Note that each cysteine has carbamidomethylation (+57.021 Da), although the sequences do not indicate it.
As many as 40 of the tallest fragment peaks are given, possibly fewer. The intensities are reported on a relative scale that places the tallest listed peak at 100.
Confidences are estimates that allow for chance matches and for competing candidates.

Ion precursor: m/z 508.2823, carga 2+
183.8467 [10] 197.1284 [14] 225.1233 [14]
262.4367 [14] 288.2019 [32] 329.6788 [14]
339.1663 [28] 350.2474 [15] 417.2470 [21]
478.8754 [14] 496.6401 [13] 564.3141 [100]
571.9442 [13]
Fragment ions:
288.2019  y(2)
417.2470  y(3)
564.3141  y(4)
225.1233  b(2)
339.1663  b(4)
197.1284  a(2)
Match: (-17.03)-QLGGLFELR (confidence 0.99)
PTMs: cyclisation to pyroglutamate on the N-terminus
Monoisotopic mass: 1014.5498 Da
Intensity explained: 69%
Bonds covered: 5 of 8
Protein: NIPSNAP domain-containing protein (CTHT_0010700, G0S0N9)
Taxon: Chaetomium thermophilum

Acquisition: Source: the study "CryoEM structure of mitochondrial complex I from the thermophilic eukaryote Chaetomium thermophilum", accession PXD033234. Species: Thermochaetoides thermophila. Recorded for this sample: material: purified mitochondrial complex I. Protease used: trypsin. The fragmentation method was HCD, and the measurements were made on Orbitrap Fusion Lumos.